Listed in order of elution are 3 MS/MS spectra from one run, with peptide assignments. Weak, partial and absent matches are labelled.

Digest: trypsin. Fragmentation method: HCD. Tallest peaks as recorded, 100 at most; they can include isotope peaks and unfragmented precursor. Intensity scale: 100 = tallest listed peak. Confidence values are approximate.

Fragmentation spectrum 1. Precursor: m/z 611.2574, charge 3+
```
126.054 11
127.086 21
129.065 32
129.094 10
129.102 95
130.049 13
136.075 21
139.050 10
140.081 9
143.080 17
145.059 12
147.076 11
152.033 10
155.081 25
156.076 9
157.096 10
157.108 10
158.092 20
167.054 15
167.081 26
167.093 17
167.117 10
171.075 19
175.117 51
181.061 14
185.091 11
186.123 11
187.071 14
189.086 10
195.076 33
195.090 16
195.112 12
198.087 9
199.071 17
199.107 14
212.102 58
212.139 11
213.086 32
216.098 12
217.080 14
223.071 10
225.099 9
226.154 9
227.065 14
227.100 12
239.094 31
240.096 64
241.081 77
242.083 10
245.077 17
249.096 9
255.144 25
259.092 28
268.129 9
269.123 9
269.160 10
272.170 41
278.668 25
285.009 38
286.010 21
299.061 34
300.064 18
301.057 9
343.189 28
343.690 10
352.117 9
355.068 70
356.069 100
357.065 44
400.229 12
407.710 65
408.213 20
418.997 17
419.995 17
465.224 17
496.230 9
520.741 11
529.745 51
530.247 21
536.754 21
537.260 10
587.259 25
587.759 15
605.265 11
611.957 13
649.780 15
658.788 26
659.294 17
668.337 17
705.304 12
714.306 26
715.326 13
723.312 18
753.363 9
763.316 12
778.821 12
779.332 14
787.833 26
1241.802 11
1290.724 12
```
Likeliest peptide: QEEEE(me)DEDEERQPR
Assignment confidence: probable, 85%
Theoretical neutral mass: 1830.7504 Da
Order not fixed by the main ion series: Q1-E2
Annotated peaks: y1-H2O 157.108 | y1-NH3 158.092 | y1 175.117 | b2-H2O 240.096 | b2-NH3 241.081 | b2-NH3 M+1 242.083 | y2-NH3 255.144 | y2 272.170 | y4++ 278.668 | y5++ 343.189 | y5++ M+1 343.690 | y3 400.229 | y6++ 407.710 | y6++ M+1 408.213 | y7++ 465.224 | y8-H2O++ 520.741 | y8++ 529.745 | y8++ M+1 530.247 | y9++ 587.259 | y9++ M+1 587.759 | y10-H2O++ 649.780 | y10++ 658.788 | y10++ M+1 659.294 | y11-H2O++ 714.306 | y11++ 723.312 | y12-H2O++ 778.821 | y12++ 787.833

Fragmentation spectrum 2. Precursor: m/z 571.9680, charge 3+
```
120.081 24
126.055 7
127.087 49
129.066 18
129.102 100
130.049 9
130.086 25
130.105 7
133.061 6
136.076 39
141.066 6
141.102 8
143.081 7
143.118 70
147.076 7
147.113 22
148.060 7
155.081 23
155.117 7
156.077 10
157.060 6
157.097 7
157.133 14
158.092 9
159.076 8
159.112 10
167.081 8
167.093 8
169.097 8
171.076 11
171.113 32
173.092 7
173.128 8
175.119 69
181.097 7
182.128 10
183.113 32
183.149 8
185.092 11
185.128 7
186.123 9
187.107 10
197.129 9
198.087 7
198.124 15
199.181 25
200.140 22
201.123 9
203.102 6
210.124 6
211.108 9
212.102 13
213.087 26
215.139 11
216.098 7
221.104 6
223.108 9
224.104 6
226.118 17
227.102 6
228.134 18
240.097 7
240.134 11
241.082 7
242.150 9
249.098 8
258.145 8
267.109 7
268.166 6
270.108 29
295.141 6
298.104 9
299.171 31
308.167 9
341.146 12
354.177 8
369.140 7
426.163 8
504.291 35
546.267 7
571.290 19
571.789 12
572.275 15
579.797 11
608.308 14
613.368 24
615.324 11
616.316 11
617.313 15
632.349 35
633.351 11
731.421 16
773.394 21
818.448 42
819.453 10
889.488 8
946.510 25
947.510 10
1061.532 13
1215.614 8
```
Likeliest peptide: AVQVTGPDGASVQGSK(cam)R
Assignment confidence: likely, 70%
Annotated peaks: a2 143.118 | y1-NH3 158.092 | b2 171.113 | y1 175.119 | int(GAS-H2O) 198.087 | int(GAS) 216.098 | int(VTG-H2O) 240.134 | int(VTG) 258.145 | int(GPD) 270.108 | b3 299.171 | y5-NH3++ 308.167 | int(PDGA) 341.146 | y4 504.291 | y11++ 579.797 | y12++ 608.308 | y5-NH3 615.324 | y5 632.349 | y5 M+1 633.351 | y6 731.421 | y7 818.448 | y7 M+1 819.453 | y8 889.488 | y9 946.510 | y9 M+1 947.510 | y10 1061.532 | y12 1215.614

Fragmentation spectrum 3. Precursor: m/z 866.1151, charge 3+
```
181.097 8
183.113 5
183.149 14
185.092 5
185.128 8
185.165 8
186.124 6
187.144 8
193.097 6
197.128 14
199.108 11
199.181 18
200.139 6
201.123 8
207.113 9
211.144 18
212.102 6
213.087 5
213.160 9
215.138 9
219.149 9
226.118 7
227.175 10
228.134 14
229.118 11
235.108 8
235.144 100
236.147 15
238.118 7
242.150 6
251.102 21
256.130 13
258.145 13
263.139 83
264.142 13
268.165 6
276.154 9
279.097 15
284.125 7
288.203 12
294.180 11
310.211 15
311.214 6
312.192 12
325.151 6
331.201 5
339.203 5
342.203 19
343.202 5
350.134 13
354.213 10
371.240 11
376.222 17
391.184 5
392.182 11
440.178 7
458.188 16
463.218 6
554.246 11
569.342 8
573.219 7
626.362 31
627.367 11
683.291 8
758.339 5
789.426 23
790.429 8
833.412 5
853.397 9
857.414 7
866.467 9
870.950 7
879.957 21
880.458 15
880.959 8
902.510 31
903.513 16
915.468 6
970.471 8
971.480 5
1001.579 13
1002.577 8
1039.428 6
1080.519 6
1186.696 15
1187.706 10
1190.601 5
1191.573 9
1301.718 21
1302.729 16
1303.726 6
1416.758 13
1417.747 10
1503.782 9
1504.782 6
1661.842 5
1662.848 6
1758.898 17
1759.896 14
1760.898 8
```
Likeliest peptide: YVLLDYAPGTSNDK(cm)VLYGPTPVR
Assignment confidence: likely, 70%
Annotated peaks: y3++ 186.124 | int(APG) 226.118 | y4-NH3++ 228.134 | a2 235.144 | a2 M+1 236.147 | int(PGT-H2O) 238.118 | int(PGT) 256.130 | b2 263.139 | b2 M+1 264.142 | int(LLD) 342.203 | int(DYA) 350.134 | y3-NH3 354.213 | y3 371.240 | b3 376.222 | int(LDY) 392.182 | int(LDYA) 463.218 | y5 569.342 | y6 626.362 | y6 M+1 627.367 | y7 789.426 | y7 M+1 790.429 | y16-H2O++ 870.950 | y16++ 879.957 | y16++ M+1 880.458 | y16++ M+2 880.959 | y8 902.510 | y8 M+1 903.513 | y17++ 915.468 | y9 1001.579 | y9 M+1 1002.577 | y12 1416.758 | y13 1503.782 | y13 M+1 1504.782 | y15 1661.842 | y15 M+1 1662.848 | y16 1758.898 | y16 M+1 1759.896 | y16 M+2 1760.898